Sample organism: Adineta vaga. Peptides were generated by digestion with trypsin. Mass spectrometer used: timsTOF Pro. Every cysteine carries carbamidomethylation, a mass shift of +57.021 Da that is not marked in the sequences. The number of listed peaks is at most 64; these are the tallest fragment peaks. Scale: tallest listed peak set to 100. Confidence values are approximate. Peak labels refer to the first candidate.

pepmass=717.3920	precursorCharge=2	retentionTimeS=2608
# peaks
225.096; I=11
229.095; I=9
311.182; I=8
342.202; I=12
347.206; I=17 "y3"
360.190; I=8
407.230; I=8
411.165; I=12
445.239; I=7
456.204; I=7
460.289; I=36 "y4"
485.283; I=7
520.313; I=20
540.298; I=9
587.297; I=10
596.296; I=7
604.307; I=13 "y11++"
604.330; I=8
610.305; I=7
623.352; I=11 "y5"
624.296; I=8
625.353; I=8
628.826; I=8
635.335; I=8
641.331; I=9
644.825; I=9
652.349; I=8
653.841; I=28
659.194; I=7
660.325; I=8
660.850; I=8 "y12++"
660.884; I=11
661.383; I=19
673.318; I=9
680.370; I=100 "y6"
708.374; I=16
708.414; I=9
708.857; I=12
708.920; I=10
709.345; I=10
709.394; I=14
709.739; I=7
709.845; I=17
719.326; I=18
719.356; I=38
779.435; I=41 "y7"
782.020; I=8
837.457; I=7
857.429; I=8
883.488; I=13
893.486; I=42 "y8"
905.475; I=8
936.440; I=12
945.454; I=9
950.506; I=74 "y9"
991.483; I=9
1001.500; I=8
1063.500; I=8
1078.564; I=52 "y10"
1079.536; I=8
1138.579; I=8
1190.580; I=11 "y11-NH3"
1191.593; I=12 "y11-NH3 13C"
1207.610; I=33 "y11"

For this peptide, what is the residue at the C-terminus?
That is arginine (R).

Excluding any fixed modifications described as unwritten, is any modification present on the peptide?
Modifications to report: none.

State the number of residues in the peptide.
The peptide is 13 residues long.

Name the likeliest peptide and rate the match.
IIEQGNVGYLATR
Probability: 99%